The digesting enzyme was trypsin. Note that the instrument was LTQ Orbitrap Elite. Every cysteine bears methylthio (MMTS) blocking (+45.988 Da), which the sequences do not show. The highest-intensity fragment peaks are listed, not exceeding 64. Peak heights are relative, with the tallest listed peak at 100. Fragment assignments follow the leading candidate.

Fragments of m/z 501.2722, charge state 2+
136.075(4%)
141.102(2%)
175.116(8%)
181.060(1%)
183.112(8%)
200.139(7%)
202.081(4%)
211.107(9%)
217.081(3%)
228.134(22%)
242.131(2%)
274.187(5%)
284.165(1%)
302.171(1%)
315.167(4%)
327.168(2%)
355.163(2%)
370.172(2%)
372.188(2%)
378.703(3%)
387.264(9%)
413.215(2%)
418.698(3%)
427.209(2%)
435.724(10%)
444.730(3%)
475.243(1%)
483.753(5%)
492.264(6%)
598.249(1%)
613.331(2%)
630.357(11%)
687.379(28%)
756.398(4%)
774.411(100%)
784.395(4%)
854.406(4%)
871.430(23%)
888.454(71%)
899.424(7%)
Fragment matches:
- y2+, 274.19
- y5+, 630.36
- y6+, 687.38
- y7+, 774.41
- y8+, 888.45
- y8++, 444.73
- b2+, 228.13
- b3+, 315.17
- b4+, 372.19
- y5-NH3+, 613.33
- y7-H2O+, 756.40
- y7-H2O++, 378.70
- y8-NH3+, 871.43
- y8-H2O++, 435.72
- b2-NH3+, 211.11
- b4-NH3+, 355.16
- b6-NH3+, 598.25
- a2+, 200.14
- precursor-H2O++, 492.26
- internal NS, 202.08
Peptide: LNSGQDLVR, 0.35; alternatively INSGQDLVR, 0.30; alternatively INSGQDIVR, 0.30
Observed mass: 1000.530 Da